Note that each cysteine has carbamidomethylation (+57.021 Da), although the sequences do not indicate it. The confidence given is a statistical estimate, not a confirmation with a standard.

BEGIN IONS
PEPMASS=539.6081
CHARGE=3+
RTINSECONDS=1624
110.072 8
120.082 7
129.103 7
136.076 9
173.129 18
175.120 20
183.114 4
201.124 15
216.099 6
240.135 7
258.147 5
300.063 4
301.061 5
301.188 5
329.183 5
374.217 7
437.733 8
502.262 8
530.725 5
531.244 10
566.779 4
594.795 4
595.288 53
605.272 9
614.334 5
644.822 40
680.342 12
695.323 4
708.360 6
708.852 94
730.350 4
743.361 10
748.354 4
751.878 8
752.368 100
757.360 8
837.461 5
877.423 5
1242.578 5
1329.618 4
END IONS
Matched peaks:
a2 173.129
y1 175.120
b2-H2O 183.114
b2 201.124
int. SGA 216.099
b3-H2O 240.135
b3 258.147
a4 301.188
b4 329.183
y7^2 437.733
y9^2 566.779
y10^2 595.288
y5 605.272
y11^2 644.822
y12^2 680.342
y13^2 708.852
b8 743.361
y14^2 752.368
Ranked matches:
* LSGAVGEEIRPSMN(deam)R [99%]
Modified residues: deamidation on N14; Molecular formula: C66H113N21O24S; Order taken from the database: I9-R10, P11-N14

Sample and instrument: The specimen is from Homo sapiens. Fragment ions were generated by HCD.